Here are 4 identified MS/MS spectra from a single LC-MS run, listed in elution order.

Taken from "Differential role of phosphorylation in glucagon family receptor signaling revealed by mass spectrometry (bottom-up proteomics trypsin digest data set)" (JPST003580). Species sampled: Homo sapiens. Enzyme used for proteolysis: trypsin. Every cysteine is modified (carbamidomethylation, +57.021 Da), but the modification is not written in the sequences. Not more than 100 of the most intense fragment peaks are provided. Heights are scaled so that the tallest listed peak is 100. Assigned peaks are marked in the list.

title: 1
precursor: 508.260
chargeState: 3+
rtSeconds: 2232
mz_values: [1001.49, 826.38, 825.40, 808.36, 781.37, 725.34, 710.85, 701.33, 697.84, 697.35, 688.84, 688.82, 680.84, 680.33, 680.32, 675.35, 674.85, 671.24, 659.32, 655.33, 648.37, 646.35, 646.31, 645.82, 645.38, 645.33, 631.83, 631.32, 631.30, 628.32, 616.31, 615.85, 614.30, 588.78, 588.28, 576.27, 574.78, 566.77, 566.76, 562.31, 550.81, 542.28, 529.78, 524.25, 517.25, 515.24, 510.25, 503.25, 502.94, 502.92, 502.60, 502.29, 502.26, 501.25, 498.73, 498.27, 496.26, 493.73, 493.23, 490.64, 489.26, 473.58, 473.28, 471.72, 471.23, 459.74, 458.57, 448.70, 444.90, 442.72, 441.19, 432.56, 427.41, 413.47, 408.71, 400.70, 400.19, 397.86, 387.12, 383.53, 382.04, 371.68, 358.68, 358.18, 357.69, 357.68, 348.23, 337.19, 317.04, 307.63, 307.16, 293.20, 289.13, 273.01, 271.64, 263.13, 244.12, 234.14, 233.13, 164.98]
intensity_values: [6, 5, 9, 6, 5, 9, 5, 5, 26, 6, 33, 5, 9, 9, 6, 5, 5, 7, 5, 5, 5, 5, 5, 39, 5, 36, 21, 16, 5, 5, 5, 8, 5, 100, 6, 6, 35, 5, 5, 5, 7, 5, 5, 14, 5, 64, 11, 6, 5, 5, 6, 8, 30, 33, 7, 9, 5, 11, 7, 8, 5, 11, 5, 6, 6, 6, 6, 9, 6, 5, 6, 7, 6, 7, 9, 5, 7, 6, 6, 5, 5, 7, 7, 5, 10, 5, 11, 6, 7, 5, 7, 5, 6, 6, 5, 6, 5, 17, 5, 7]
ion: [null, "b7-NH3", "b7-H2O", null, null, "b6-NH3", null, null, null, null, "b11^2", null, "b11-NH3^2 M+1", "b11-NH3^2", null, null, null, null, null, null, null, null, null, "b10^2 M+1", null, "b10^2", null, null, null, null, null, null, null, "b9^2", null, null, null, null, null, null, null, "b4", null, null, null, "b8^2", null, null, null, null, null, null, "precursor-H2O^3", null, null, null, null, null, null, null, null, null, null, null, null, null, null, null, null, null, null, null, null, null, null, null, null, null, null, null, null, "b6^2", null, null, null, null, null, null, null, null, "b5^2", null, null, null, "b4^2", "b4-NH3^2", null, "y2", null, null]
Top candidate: NRRDAETWFLSK
Probability correct: 99%
Matched intensity: 39%; Source protein: Keratin, type I cytoskeletal 16 (KRT16, P08779); Measured neutral mass: 1521.758 Da; Order not fixed by the main ion series: N1-D4, T7-W8

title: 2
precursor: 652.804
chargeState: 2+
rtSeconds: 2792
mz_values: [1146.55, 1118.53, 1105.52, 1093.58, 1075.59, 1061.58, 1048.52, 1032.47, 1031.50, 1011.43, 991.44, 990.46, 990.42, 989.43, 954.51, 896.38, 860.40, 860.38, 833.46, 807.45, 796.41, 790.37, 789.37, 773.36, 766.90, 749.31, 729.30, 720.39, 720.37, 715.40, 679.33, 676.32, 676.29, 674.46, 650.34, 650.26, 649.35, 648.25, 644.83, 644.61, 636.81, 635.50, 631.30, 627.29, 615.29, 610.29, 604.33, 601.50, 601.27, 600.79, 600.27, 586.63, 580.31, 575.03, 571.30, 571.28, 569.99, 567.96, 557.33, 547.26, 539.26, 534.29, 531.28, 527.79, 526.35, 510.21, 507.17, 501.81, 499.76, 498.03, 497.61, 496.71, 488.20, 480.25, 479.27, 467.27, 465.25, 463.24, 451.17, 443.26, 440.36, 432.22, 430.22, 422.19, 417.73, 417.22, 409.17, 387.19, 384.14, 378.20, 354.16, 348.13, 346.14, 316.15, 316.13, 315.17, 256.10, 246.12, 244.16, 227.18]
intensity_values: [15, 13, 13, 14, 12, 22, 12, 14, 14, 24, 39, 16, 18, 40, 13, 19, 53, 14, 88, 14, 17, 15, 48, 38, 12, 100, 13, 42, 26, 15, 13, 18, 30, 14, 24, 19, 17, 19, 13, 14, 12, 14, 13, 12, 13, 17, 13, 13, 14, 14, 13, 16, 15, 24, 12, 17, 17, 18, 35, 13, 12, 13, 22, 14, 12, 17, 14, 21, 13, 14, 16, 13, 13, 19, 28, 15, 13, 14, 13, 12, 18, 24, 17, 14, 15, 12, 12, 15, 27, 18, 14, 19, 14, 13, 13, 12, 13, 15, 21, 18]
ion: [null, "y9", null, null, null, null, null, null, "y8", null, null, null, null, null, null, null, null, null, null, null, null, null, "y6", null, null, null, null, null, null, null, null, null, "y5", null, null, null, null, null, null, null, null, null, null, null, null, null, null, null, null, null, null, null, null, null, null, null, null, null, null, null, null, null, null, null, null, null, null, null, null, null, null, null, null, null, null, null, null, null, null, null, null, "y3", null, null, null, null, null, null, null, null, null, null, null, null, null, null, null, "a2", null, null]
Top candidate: WSLELEDQER
Probability correct: 90%
Matched intensity: 7%; Source protein: Nuclear pore glycoprotein p62 (NUP62, P37198); Measured neutral mass: 1303.593 Da; Order not fixed by the main ion series: L3-E4, E6-D7, Q8-R10
Further peaks fit a co-eluting peptide: NSLESYAFNMK, 2+, precursor 652.30. Ions: b3 315.17, y4 539.26, y6 773.36, y7 860.40

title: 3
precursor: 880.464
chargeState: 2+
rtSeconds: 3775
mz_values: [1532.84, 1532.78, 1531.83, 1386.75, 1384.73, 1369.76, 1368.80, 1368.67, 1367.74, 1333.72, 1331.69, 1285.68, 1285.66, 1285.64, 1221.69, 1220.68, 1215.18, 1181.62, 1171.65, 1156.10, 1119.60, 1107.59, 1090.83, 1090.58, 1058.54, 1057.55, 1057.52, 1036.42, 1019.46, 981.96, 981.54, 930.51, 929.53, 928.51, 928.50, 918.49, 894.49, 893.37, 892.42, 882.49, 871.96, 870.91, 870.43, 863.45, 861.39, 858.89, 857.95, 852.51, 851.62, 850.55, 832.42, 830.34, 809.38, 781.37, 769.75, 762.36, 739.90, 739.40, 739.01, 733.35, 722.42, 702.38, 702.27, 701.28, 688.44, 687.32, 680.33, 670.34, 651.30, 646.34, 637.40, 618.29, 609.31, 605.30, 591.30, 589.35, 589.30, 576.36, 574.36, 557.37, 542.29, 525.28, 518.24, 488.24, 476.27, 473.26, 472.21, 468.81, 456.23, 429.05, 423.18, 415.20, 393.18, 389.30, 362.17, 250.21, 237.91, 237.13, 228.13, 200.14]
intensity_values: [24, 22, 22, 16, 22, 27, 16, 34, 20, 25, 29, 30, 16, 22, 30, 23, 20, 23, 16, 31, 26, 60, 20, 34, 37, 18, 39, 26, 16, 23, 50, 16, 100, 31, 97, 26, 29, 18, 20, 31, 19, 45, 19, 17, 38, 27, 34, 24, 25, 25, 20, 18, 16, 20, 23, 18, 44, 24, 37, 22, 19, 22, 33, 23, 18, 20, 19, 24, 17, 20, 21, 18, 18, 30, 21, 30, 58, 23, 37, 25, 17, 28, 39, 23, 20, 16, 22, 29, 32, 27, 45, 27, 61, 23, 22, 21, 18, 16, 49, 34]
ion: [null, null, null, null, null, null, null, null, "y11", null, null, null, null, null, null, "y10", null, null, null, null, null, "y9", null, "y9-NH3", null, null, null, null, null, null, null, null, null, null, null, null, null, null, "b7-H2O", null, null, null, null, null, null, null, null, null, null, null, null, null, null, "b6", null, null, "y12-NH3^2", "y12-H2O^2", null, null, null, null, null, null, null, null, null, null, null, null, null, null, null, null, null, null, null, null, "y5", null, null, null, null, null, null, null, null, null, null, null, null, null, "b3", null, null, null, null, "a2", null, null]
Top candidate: TYQFLQEYLDAIKK
Probability correct: 90%
Matched intensity: 13%; Source protein: Serpin B4 (SERPINB4, P48594); Measured neutral mass: 1758.913 Da; Order not fixed by the main ion series: T1-Q3, E7-L9, D10-K14

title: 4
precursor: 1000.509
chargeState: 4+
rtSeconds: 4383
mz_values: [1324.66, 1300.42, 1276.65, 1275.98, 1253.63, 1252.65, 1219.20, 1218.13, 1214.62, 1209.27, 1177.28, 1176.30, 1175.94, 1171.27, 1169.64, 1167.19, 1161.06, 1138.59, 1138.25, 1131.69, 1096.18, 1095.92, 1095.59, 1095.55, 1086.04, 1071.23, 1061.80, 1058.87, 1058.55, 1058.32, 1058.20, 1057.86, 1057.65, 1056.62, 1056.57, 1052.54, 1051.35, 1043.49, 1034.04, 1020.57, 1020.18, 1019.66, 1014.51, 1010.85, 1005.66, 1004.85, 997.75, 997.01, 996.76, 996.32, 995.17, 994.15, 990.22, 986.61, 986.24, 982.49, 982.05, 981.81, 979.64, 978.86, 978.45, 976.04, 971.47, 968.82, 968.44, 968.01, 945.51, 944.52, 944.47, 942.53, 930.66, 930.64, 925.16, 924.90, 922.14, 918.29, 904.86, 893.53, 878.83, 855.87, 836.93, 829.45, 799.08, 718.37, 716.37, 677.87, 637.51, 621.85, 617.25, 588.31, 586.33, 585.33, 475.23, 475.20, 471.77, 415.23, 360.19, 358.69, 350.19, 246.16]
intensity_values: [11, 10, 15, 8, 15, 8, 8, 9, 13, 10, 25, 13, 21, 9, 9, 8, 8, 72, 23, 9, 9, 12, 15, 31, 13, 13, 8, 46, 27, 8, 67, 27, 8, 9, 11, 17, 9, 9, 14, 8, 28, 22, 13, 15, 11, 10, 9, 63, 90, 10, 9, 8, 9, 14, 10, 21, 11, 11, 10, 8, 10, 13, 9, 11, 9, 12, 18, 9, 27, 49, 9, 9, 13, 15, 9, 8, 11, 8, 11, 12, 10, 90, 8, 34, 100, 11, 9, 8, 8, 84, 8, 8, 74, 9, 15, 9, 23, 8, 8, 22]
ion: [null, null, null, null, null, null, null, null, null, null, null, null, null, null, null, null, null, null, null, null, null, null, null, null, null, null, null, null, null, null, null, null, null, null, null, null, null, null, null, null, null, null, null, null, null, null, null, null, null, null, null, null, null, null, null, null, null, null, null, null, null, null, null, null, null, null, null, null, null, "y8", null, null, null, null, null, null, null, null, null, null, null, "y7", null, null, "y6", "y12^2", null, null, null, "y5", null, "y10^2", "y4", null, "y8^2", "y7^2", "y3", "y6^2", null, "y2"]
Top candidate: DYSQYYRTIEELQNKILTATVDNANILLQIDNAR
Probability correct: 90%
Matched intensity: 26%; Source protein: Keratin, type I cytoskeletal 17 (KRT17, Q04695); Measured neutral mass: 3998.007 Da; Order not fixed by the main ion series: D1-D22, N23-A24, N25-I26, A33-R34